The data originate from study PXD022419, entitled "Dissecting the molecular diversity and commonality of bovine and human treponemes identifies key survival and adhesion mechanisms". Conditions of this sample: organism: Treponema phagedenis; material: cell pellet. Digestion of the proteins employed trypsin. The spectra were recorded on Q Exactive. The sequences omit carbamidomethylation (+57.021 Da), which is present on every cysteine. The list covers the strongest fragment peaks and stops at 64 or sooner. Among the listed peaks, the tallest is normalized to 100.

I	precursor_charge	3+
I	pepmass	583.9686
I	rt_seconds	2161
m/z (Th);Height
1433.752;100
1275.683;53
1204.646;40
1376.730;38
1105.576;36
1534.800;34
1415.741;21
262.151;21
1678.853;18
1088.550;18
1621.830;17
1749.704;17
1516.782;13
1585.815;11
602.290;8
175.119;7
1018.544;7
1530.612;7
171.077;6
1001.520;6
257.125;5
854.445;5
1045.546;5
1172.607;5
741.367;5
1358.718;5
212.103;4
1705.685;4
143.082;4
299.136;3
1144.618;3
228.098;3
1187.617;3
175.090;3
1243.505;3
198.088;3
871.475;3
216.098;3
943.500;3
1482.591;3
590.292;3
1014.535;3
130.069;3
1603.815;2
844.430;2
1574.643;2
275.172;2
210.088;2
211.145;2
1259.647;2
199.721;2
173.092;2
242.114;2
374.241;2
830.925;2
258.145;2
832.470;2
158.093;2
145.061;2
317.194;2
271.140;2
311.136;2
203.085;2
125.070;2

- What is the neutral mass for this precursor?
  The neutral mass is 1748.884 Da, from (m/z − 1.00728) × 3.

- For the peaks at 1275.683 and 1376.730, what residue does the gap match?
  The step is 101.047; threonine (T) has residue mass 101.048 and matches it.

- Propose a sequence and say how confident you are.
  AGSTGTAVSFIRPNESR (firm)

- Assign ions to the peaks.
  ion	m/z
int(GS)	145.06
y1-NH3	158.09
int(TA)	173.09
y1	175.12
b3-H2O	198.09
int(PN)	212.10
b3	216.10
int(AVS)	258.15
y2	262.15
b4-H2O	299.14
y5	602.29
y6-NH3	741.37
y16-H2O(2+)	830.93
y7-NH3	854.45
y7	871.48
y8-NH3	1001.52
y8	1018.54
y9-NH3	1088.55
y9	1105.58
y10-NH3	1187.62
y10	1204.65
y11	1275.68
y12-H2O	1358.72
y12	1376.73
y13-H2O	1415.74
y13	1433.75
y14-H2O	1516.78
y14	1534.80
y15-H2O	1603.82
y15	1621.83
y16	1678.85